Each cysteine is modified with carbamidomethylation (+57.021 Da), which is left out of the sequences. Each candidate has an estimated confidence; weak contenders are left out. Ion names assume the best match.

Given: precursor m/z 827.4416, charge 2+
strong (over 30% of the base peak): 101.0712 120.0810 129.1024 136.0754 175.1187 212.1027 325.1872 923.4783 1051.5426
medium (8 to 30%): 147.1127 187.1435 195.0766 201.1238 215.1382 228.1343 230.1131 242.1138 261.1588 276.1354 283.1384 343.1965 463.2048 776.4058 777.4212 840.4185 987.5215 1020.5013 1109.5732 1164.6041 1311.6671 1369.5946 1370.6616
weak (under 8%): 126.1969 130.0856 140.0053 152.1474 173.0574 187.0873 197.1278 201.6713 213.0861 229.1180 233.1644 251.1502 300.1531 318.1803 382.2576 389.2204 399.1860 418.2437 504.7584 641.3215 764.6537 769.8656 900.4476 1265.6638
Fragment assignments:
mz,ion
175.1187,y1 +R
463.2048,y3 +QC
776.4058,y6 +SLI
923.4783,y7 +F
1051.5426,y8 +Q
1164.6041,y9 +L
1311.6671,y10 +F
215.1382,b2 +IT
343.1965,b3 +Q
197.1278,b2-18
325.1872,b3-18
187.1435,a2
201.1238,int SL
212.1027,int TQ-18
230.1131,int TQ
233.1644,int FL-28
261.1588,int FL
276.1354,int QF
389.2204,int QFL
101.0712,imm Q
120.0810,imm F
Sequences that fit:
  ITQFLQFSLIQCR, probability 0.99
PTMs: only the fixed ones | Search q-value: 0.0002 | Protein match: Protein TASOR (Tasor, Q69ZR9) | Taxon: Mus musculus | Precursor neutral mass: 1652.869 Da | Residues the ladder does not order: I1-T2, S8-I10, Q11-C12

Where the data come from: The specimen is from Mus musculus. Proteolysis: trypsin. Which instrument and fragmentation? Orbitrap Fusion Lumos and HCD.